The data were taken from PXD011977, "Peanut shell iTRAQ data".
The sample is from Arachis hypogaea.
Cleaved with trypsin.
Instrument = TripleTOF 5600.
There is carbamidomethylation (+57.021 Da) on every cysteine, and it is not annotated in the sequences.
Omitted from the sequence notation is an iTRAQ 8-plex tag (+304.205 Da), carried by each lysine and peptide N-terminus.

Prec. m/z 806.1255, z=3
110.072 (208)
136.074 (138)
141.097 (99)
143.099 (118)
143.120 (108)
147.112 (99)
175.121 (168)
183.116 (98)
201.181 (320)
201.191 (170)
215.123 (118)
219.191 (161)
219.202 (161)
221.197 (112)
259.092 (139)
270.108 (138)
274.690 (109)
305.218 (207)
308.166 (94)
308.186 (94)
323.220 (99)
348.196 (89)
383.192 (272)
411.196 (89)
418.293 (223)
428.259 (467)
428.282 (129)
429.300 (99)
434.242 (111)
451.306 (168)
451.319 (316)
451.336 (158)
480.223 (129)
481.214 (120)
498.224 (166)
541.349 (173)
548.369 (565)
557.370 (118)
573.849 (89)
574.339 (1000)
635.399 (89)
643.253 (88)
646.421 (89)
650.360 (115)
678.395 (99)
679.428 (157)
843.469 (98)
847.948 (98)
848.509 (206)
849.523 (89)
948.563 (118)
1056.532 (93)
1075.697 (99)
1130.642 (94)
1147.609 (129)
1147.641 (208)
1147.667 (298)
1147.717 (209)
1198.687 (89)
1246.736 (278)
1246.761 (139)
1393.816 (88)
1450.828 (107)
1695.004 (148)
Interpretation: LRPTLFDVFGEDSSPK (confidence 99%)
Molecular formula: C96[13C]14H174N26[15N]2O32
Calculated monoisotopic mass: 2415.3259 Da
Intensity explained: 32%
Source protein: Peptidase C14 caspase domain-containing protein (Ahy_B01g056446, A0A445AYU9)
Neutral mass: 2415.355 Da
Order taken from the database: R2-D7, E11-D12
What each peak is: 451.32 (y1+), 548.37 (y2+), 274.69 (y2++), 635.40 (y3+), 418.29 (b1+), 1147.67 (b7+), 574.34 (b7++), 1246.74 (b8+), 1393.82 (b9+), 1450.83 (b10+), 847.95 (b12++), 557.37 (b2-NH3+), 1130.64 (b7-NH3+)